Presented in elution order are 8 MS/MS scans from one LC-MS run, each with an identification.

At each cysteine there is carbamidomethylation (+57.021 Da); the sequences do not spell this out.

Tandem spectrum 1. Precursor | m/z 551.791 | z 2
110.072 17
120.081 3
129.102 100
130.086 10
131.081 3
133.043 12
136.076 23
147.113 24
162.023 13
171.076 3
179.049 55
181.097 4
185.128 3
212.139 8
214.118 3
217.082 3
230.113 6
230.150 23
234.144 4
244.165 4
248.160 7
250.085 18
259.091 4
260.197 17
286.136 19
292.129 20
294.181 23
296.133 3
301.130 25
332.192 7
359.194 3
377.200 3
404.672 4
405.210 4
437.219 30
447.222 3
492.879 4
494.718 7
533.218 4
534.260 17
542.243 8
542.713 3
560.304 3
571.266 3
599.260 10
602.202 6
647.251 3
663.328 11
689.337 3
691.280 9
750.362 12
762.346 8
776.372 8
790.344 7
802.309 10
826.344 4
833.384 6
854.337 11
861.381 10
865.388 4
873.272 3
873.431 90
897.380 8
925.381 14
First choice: TKPSELDQGK - 99%
Explained peaks:
* 129.10 = y1-H2O
* 130.09 = y1-NH3
* 147.11 = y1
* 212.14 = b2-H2O
* 230.15 = b2
* 332.19 = y3
* 437.22 = y8^2
* 447.22 = y4
* 542.24 = PSELD internal
* 560.30 = y5
* 776.37 = y7
* 873.43 = y8

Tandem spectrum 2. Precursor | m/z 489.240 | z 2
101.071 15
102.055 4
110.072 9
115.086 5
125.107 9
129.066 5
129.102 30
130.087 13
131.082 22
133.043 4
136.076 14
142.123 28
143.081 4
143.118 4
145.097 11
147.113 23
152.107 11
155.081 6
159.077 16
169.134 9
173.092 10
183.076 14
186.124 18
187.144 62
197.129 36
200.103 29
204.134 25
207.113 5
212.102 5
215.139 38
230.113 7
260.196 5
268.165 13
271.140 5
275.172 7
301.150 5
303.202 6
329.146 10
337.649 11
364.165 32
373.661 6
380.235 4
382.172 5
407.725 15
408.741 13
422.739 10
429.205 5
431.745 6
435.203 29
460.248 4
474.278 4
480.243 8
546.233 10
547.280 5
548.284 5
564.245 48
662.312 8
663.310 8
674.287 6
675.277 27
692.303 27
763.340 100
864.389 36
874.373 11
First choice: LTAQEACGK - 99%
Organism: Homo sapiens
Explained peaks:
* 101.07 = Imm-Q
* 102.06 = Imm-E
* 129.10 = y1-H2O
* 130.09 = y1-NH3
* 133.04 = Imm-C(cam)
* 145.10 = TA-CO internal
* 147.11 = y1
* 155.08 = TA-H2O internal
* 173.09 = TA internal
* 186.12 = y2-H2O
* 187.14 = a2
* 197.13 = b2-H2O
* 200.10 = AQ internal
* 204.13 = y2
* 215.14 = b2
* 268.17 = b3-H2O
* 301.15 = TAQ internal
* 329.15 = AQE internal
* 337.65 = y6-H2O^2
* 364.17 = y3
* 373.66 = y7-NH3^2
* 382.17 = y7^2
* 435.20 = y4
* 546.23 = y5-H2O
* 564.25 = y5
* 674.29 = y6-H2O
* 675.28 = y6-NH3
* 692.30 = y6
* 763.34 = y7
* 864.39 = y8

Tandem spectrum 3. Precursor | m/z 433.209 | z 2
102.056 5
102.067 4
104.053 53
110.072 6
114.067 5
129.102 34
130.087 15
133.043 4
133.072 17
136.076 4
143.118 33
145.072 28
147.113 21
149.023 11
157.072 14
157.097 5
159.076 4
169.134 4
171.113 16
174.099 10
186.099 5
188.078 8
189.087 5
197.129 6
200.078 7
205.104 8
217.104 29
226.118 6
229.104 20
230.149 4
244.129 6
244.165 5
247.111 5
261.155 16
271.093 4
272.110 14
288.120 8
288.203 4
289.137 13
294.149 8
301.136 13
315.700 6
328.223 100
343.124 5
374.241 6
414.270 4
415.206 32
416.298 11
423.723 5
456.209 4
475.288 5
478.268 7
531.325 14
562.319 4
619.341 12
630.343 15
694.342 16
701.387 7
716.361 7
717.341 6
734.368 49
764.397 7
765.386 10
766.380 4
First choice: MN[+0.9840]GSTLNK - 99%
Organism: Homo sapiens
Explained peaks:
* 104.05 = Imm-M
* 129.10 = y1-H2O
* 130.09 = y1-NH3
* 147.11 = y1
* 244.13 = y2-NH3
* 261.16 = y2
* 374.24 = y3
* 475.29 = y4
* 562.32 = y5
* 619.34 = y6
* 716.36 = y7-H2O
* 717.34 = y7-NH3
* 734.37 = y7

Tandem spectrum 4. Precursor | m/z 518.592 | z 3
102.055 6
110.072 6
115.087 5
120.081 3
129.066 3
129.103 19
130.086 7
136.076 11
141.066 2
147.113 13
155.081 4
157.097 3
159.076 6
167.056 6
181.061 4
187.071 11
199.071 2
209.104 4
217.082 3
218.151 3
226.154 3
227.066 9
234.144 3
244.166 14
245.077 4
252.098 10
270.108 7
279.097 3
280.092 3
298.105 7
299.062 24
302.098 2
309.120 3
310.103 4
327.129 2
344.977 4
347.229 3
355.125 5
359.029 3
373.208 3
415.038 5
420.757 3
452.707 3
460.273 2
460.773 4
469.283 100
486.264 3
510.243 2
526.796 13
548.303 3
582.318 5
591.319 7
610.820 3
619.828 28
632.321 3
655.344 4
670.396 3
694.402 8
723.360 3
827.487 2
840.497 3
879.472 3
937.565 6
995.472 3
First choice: EN[+0.9840]AGEDPGLARQAPK - 99%
Organism: Homo sapiens
Explained peaks:
* 102.06 = a1
* 129.07 = AG internal
* 129.10 = y1-H2O
* 130.09 = y1-NH3
* 147.11 = y1
* 155.08 = PG internal
* 159.08 = N[+0.9840]A-CO internal
* 187.07 = N[+0.9840]A internal
* 217.08 = a2
* 226.15 = y2-H2O
* 227.07 = b2-H2O
* 244.17 = y2
* 245.08 = b2
* 270.11 = DPG internal
* 298.11 = b3-H2O
* 302.10 = GED internal
* 355.13 = b4-H2O
* 420.76 = y8^2
* 460.77 = y9-NH3^2
* 469.28 = y9^2
* 526.80 = y10^2
* 582.32 = y11-H2O^2
* 591.32 = y11^2
* 610.82 = y12-H2O^2
* 619.83 = y12^2
* 655.34 = y13^2
* 670.40 = y6
* 937.57 = y9

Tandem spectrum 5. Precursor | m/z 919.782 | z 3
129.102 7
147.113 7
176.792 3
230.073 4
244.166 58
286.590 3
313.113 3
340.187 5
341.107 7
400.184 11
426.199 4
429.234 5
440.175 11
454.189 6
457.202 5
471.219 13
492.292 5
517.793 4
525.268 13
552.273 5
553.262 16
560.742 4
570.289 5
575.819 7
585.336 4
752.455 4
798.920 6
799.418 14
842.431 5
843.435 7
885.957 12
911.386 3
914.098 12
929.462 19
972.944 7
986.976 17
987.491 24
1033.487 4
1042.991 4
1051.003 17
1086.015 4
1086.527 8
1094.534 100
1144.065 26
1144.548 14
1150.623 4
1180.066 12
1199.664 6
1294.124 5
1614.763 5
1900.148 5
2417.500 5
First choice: LGNDAVSQDSSSPALSGVERSDGGGAVPK - 90%
Organism: Homo sapiens
Explained peaks:
* 129.10 = y1-H2O
* 147.11 = y1
* 244.17 = y2
* 400.18 = b4
* 454.19 = b5-NH3
* 471.22 = b5
* 552.27 = b6-H2O
* 553.26 = b6-NH3
* 570.29 = b6
* 585.34 = y7
* 798.92 = y17^2
* 842.43 = y18^2
* 885.96 = y19^2
* 914.10 = prec-NH3^3
* 929.46 = y20^2
* 986.98 = y21^2
* 1051.00 = y22^2
* 1086.02 = y23-NH3^2
* 1094.53 = y23^2
* 1144.07 = y24^2
* 1294.12 = y27^2

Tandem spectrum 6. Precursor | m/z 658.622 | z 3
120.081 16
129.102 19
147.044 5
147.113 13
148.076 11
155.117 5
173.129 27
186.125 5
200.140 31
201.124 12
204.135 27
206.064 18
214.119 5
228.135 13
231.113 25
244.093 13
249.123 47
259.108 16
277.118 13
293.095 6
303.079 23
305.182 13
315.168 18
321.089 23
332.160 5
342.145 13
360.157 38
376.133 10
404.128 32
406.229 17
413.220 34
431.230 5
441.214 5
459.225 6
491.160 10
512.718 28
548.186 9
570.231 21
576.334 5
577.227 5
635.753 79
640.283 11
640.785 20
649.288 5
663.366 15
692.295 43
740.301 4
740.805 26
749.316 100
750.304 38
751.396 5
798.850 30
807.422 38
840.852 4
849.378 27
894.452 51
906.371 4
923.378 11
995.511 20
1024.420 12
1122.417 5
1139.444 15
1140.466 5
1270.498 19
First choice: EFTVNIMDTCERCNGK - 99%
Organism: Homo sapiens
Explained peaks:
* 120.08 = Imm-F
* 129.10 = y1-H2O
* 147.11 = y1
* 173.13 = TV-CO internal
* 186.13 = y2-H2O
* 200.14 = NI-CO internal
* 201.12 = TV internal
* 204.14 = y2
* 214.12 = VN internal
* 228.14 = NI internal
* 249.12 = a2
* 259.11 = b2-H2O
* 277.12 = b2
* 315.17 = TVN internal
* 360.16 = b3-H2O
* 459.23 = b4-H2O
* 512.72 = y8^2
* 570.23 = y9^2
* 635.75 = y10^2
* 692.30 = y11^2
* 740.81 = y12-NH3^2
* 749.32 = y12^2
* 798.85 = y13^2
* 849.38 = y14^2
* 923.38 = y7
* 1270.50 = y10

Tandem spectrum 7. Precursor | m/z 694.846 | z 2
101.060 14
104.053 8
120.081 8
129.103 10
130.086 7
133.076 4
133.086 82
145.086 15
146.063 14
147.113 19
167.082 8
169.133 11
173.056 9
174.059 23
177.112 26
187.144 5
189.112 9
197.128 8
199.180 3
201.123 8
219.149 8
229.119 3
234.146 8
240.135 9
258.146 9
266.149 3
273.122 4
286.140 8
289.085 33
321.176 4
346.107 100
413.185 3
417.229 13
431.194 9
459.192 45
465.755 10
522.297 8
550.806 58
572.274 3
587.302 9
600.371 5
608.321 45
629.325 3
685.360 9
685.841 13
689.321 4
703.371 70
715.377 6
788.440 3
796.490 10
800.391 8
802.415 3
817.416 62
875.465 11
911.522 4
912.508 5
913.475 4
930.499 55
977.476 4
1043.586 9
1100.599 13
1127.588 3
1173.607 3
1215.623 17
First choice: [+42.0106]-MDGLLNPRESSK - 99%
Organism: Homo sapiens
Explained peaks:
* 104.05 = Imm-M
* 129.10 = y1-H2O
* 130.09 = y1-NH3
* 146.06 = a1
* 147.11 = y1
* 173.06 = DG internal
* 174.06 = b1
* 234.15 = y2
* 286.14 = DGL internal
* 289.09 = b2
* 321.18 = y3
* 346.11 = b3
* 431.19 = a4
* 459.19 = b4
* 465.76 = y8^2
* 522.30 = y9^2
* 550.81 = y10^2
* 572.27 = b5
* 608.32 = y11^2
* 685.36 = y6-H2O
* 685.84 = prec-H2O^2
* 703.37 = y6
* 800.39 = y7-NH3
* 817.42 = y7
* 913.48 = y8-NH3
* 930.50 = y8
* 1043.59 = y9
* 1100.60 = y10
* 1215.62 = y11

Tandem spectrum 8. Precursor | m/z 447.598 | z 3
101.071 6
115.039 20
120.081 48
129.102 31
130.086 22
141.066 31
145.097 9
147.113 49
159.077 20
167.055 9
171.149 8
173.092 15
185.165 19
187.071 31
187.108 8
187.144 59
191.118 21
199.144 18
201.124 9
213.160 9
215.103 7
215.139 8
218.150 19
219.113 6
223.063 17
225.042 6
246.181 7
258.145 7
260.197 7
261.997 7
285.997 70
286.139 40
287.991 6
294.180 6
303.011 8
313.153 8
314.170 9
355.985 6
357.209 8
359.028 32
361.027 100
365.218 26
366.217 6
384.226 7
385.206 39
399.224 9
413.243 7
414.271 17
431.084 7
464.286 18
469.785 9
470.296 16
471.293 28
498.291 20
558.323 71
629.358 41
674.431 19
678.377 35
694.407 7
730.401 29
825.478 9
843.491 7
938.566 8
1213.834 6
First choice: ADVVLLTASGPAVK - 99%
Organism: Homo sapiens
Explained peaks:
* 129.10 = y1-H2O
* 130.09 = y1-NH3
* 147.11 = y1
* 159.08 = a2
* 187.07 = b2
* 246.18 = y2
* 258.15 = a3
* 286.14 = b3
* 313.15 = ASGP internal
* 314.17 = DVV internal
* 385.21 = b4
* 413.24 = y9-H2O^2
* 414.27 = y4
* 469.79 = y10-H2O^2
* 470.30 = a5
* 471.29 = y5
* 498.29 = b5
* 558.32 = y6
* 629.36 = y7
* 694.41 = b7-H2O
* 730.40 = y8
* 825.48 = y9-H2O
* 843.49 = y9
* 938.57 = y10-H2O

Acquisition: Material from Homo sapiens was analysed. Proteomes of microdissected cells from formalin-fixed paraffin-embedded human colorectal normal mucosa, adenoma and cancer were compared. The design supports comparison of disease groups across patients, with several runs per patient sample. Proteolysis: trypsin. The method of fragmentation was HCD.